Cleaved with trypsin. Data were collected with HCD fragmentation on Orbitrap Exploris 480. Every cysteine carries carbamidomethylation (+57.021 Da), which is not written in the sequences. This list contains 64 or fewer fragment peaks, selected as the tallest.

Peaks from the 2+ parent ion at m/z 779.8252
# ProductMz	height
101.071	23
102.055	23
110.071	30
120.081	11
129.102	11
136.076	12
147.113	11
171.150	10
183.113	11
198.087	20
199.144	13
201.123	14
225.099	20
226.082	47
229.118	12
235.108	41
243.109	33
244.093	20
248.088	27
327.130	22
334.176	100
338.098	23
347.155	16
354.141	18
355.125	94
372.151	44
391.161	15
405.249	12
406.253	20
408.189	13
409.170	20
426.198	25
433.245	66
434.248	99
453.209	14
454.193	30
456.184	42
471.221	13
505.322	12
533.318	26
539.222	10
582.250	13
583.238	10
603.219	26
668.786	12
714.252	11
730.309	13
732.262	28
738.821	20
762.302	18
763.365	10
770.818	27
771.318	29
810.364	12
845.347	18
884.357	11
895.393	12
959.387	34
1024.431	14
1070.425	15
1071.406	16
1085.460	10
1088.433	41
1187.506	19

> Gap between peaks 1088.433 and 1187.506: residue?
Measured gap 99.073 versus residue mass 99.068: a match to valine (V).

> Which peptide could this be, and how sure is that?
QNEVENLEM(+15.99)HNEG
Assignment confidence: very high, 99%
Runners-up: none

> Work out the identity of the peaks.
355.125 b3-NH3, 226.082 b2-NH3, 372.151 b3, 456.184 y4, 1088.433 y9, 959.387 y8, 243.109 b2, 110.071 Imm-H, 454.193 b4-NH3, 771.318 precursor-NH3(2+), 732.262 y6, 770.818 precursor-H2O(2+), 603.219 y5, 101.071 a1, 102.055 Imm-E, 225.099 b2-H2O, 244.093 int. NE, 1187.506 y10, 354.141 b3-H2O, 845.347 y7, 1071.406 y9-NH3, 1070.425 y9-H2O, 1024.431 y9-CH4SO, 201.123 int. EV-CO, 453.209 b4-H2O, 582.250 b5-H2O, 471.221 b4, 895.393 y8-CH4SO, 229.118 int. EV, 810.364 b7-NH3, 668.786 b11-H2O(2+), 714.252 y6-H2O, 583.238 b5-NH3, 539.222 y5-CH4SO, 1085.460 b9-H2O

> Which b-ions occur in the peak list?
b2, b3 and b4.